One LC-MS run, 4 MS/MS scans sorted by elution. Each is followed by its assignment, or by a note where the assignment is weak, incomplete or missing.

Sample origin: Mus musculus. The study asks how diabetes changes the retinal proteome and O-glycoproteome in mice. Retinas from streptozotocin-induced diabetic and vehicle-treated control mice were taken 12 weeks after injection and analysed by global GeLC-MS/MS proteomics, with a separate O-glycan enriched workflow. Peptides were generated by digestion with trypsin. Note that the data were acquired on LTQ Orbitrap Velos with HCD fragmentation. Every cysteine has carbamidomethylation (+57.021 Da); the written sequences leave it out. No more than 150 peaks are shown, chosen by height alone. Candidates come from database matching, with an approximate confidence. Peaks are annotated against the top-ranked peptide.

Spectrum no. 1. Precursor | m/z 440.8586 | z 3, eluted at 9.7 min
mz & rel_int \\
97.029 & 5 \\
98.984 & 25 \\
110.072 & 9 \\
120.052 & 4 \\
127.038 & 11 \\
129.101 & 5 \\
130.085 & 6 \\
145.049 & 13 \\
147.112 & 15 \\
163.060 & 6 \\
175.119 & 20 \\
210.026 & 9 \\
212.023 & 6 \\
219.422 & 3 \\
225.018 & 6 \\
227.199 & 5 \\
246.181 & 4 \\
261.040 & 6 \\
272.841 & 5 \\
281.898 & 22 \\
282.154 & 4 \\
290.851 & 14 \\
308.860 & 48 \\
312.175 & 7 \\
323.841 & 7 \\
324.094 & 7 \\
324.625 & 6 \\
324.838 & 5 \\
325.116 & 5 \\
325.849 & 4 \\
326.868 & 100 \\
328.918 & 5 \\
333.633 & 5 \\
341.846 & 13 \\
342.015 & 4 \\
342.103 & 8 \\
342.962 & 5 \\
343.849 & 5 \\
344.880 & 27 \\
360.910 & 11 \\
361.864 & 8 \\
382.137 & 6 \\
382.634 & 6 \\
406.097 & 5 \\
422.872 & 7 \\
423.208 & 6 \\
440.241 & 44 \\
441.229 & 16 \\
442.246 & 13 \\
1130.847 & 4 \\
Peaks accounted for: no ion series assigned
Rank 1: unknown

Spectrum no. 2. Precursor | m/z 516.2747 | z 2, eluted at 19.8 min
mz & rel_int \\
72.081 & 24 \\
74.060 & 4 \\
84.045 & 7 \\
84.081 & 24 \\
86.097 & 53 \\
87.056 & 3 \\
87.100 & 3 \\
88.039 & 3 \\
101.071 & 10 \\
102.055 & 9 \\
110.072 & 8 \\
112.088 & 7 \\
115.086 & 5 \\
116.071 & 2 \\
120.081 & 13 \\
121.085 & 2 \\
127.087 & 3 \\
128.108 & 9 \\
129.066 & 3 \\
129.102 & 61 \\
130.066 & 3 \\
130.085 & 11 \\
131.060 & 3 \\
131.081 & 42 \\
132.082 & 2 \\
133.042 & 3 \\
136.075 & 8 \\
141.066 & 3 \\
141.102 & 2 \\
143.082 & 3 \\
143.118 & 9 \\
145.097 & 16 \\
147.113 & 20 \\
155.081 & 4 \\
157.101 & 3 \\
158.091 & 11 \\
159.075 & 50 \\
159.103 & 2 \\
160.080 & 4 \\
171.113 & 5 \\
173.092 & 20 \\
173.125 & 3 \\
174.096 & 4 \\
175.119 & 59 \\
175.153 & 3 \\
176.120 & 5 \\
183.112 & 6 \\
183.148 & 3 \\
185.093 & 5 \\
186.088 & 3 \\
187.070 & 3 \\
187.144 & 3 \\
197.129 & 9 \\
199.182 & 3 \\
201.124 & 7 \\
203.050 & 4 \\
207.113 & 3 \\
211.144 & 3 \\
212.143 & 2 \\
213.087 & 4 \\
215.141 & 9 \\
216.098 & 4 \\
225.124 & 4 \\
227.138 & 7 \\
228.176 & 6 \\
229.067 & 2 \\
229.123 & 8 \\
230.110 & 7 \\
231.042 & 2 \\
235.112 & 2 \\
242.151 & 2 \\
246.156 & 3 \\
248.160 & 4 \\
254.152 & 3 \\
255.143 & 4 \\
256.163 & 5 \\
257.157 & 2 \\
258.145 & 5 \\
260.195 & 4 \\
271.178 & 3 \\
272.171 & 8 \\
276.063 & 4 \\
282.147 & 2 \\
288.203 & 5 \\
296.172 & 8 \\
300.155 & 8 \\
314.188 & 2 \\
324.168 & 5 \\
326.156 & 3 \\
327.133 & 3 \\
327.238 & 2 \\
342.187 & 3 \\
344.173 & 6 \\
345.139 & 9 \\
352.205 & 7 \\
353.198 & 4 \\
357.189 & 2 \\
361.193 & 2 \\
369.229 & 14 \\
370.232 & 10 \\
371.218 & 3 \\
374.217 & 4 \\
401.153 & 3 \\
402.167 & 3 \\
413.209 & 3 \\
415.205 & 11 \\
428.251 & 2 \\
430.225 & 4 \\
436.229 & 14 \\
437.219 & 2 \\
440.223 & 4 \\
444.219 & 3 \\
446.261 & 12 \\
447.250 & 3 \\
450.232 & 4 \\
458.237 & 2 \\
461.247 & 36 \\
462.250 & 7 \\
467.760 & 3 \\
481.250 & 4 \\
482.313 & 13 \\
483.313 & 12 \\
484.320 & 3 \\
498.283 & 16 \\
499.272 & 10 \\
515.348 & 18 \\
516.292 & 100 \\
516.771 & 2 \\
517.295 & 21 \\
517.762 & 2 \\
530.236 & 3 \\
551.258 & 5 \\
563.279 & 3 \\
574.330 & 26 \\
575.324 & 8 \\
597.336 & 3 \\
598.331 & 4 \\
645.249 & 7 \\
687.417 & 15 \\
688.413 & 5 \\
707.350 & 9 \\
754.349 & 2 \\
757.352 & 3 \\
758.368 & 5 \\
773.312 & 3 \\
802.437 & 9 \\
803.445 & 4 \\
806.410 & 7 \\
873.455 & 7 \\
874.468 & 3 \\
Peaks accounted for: Q-NH3 immonium = 84.045, L/I immonium = 86.097, L/I immonium isotope = 87.100, D immonium = 88.039, Q immonium = 101.071, R-NH3 immonium = 112.088, a2 = 131.081, b2-H2O = 141.066, y1-NH3 = 158.091, b2 = 159.075, b2 isotope = 160.080, y1 = 175.119, y1 isotope = 176.120, b3 = 230.110, y2 = 246.156, internal-ADL = 300.155, b4-H2O = 327.133, b4 = 345.139, y3-NH3 = 357.189, y3 = 374.217, b5-H2O = 440.223, y4-NH3 = 444.219, y4 = 461.247, y4 isotope = 462.250, y5 = 574.330, y6 = 687.417, y7 = 802.437, y7 isotope = 803.445
Rank 1: SAADLISQAR
Match confidence: strong
Molecular formula: C42H74N14O16 | Theoretical neutral mass: 1030.5407 Da | Intensity explained: 31%

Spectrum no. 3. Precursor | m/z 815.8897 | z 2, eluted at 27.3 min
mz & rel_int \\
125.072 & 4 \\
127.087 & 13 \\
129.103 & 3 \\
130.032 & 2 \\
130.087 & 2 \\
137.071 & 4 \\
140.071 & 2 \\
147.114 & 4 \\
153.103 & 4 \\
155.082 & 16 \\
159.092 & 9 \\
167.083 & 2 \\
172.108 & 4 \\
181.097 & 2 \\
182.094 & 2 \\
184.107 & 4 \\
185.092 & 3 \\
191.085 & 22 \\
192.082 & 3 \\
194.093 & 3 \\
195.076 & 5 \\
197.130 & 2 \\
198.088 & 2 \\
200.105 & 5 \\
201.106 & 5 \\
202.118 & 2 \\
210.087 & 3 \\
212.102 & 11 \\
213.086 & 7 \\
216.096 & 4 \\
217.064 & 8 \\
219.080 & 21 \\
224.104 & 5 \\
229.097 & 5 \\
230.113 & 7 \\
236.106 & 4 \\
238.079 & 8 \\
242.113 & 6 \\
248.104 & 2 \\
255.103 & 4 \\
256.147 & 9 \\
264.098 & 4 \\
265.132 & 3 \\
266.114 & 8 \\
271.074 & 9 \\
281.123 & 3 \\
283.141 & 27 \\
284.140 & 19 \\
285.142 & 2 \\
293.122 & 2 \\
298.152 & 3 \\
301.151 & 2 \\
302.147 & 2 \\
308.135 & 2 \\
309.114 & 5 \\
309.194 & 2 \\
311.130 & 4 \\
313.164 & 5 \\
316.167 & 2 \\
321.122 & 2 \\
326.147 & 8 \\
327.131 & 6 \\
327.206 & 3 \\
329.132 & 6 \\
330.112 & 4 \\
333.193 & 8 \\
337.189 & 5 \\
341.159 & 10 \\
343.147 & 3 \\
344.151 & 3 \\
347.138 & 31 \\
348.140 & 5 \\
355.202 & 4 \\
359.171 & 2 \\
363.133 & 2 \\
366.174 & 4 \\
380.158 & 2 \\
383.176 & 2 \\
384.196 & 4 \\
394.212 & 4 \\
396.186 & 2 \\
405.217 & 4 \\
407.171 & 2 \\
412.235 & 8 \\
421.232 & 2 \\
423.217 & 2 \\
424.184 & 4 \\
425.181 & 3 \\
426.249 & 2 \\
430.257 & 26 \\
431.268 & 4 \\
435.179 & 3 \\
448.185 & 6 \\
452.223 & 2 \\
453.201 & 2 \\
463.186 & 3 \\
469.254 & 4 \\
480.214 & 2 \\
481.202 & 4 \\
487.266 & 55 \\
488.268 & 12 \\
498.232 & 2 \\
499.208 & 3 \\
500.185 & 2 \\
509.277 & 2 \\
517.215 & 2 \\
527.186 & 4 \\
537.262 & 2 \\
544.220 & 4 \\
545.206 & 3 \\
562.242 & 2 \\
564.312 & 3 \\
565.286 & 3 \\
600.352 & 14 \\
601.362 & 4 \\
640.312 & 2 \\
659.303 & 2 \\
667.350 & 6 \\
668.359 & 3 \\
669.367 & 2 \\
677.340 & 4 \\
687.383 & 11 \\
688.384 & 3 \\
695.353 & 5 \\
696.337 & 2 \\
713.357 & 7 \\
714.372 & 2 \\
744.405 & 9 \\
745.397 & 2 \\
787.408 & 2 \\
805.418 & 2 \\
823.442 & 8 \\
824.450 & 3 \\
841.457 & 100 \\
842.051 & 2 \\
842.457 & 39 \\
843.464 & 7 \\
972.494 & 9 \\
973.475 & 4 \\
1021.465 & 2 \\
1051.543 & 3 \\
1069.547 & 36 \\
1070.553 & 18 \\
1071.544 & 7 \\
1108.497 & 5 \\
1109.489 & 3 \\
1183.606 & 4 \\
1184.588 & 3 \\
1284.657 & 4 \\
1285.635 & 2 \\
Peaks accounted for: y1-H2O = 129.103, y1-NH3 = 130.087, y1 = 147.114, b2-CH4SO = 155.082, W immonium = 159.092, internal-AQ-CO = 172.108, internal-NP-CO = 184.107, a2 = 191.085, internal-TN-H2O = 198.088, internal-AQ = 200.105, internal-QT-CO = 202.118, internal-NP = 212.102, internal-TN = 216.096, b2 = 219.080, internal-PGS-H2O = 224.104, internal-QT = 230.113, internal-PGS = 242.113, internal-PW-CO = 256.147, b3-CH4SO = 283.141, internal-PW = 284.140, internal-PW isotope = 285.142, internal-AQT = 301.151, y2-NH3 = 316.167, b3-H2O = 329.132, b3-NH3 = 330.112, y2 = 333.193, internal-GPW = 341.159, b3 = 347.138, b3 isotope = 348.140, internal-PMPG = 383.176, y3-H2O = 412.235, y8²⁺ = 421.232, b4 = 448.185, y4-H2O = 469.254, y4 = 487.266, y4 isotope = 488.268, b5-CH4SO = 498.232, b5-H2O = 544.220, b5-NH3 = 545.206, y5 = 600.352, y6 = 687.383, y6 isotope = 688.384, y7 = 744.405, y8-H2O = 823.442, y8-H2O isotope = 824.450, y8 = 841.457, y8 isotope = 842.457, y8 2nd isotope = 843.464, y9 = 972.494, y10-H2O = 1051.543, y10 = 1069.547, y10 isotope = 1070.553, y11 = 1183.606, y12 = 1284.657
Rank 1: M[+15.9949]AQTNPMPGSLGPWK
Match confidence: very strong
Molecular formula: C71H111N19O21S2 | Theoretical neutral mass: 1629.7643 Da | Intensity explained: 63%

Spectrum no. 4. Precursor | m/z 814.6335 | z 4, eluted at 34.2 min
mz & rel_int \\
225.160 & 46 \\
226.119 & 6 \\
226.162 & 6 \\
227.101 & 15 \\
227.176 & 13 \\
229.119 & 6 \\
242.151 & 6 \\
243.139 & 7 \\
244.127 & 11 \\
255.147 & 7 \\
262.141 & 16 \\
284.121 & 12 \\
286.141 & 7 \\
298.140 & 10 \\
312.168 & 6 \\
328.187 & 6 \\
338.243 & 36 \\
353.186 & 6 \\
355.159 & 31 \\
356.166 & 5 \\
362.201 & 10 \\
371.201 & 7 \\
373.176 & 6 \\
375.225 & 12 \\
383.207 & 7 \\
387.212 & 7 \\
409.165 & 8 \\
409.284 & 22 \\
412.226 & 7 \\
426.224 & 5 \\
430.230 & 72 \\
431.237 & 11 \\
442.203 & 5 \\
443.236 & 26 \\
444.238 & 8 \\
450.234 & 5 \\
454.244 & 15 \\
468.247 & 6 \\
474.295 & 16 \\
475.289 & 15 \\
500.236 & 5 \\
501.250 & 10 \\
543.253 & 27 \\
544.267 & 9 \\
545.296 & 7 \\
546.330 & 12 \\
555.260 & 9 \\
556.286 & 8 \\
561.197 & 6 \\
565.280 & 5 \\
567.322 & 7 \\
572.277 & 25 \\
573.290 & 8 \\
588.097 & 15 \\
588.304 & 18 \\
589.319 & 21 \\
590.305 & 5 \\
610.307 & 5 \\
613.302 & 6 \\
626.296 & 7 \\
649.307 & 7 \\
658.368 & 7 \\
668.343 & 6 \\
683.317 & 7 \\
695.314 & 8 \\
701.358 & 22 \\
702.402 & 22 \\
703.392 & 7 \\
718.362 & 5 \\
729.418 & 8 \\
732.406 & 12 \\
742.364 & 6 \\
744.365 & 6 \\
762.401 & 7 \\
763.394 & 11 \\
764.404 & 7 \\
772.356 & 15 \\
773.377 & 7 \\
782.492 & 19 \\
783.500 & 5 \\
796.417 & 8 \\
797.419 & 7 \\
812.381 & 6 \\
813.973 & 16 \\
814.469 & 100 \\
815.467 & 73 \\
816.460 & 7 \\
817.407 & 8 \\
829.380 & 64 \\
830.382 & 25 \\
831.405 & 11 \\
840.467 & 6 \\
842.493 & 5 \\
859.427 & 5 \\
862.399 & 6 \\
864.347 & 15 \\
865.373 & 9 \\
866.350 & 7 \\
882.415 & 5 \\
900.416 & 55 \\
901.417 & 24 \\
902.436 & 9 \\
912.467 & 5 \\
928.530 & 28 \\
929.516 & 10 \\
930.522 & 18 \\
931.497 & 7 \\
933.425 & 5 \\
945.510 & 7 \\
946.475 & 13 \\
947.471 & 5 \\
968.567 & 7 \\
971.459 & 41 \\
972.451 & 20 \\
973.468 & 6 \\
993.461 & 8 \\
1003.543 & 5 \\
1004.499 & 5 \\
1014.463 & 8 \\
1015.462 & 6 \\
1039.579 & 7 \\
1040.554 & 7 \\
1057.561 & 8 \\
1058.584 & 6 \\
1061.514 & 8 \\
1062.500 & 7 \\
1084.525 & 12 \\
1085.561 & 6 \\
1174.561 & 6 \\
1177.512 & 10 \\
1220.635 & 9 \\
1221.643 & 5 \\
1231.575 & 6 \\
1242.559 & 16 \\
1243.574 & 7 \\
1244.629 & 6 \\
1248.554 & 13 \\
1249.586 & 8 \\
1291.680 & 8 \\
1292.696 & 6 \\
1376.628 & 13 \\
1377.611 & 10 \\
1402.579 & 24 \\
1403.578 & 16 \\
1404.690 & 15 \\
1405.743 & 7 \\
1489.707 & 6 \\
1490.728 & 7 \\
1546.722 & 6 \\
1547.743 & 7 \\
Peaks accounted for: y2-NH3 = 255.147, internal-LGD = 286.141, b3-H2O = 298.140, y3-NH3 = 312.168, b4-H2O = 355.159, b4-H2O isotope = 356.166, b4 = 373.176, y10-NH3²⁺ = 442.203, y5 = 443.236, y5 isotope = 444.238, internal-PEQL = 468.247, internal-IEHY = 543.253, y6-NH3 = 555.260, y6 = 572.277, y7-H2O = 683.317, y8 = 772.356, y9 = 829.380, y9 isotope = 830.382, y10-H2O = 882.415, y10 = 900.416, y10 isotope = 901.417, y11 = 971.459, y21²⁺ = 1004.499, b9 = 1014.463, b9 isotope = 1015.462, y12 = 1084.525, b10 = 1177.512, b11 = 1248.554, b12 = 1376.628, b13 = 1489.707, b14 = 1546.722
Rank 1: DSLGDFIEHYAQLGPSSPEQLAAGAEEGGGPR
Match confidence: strong
Molecular formula: C140H211N39O51 | Theoretical neutral mass: 3254.5116 Da | Intensity explained: 26%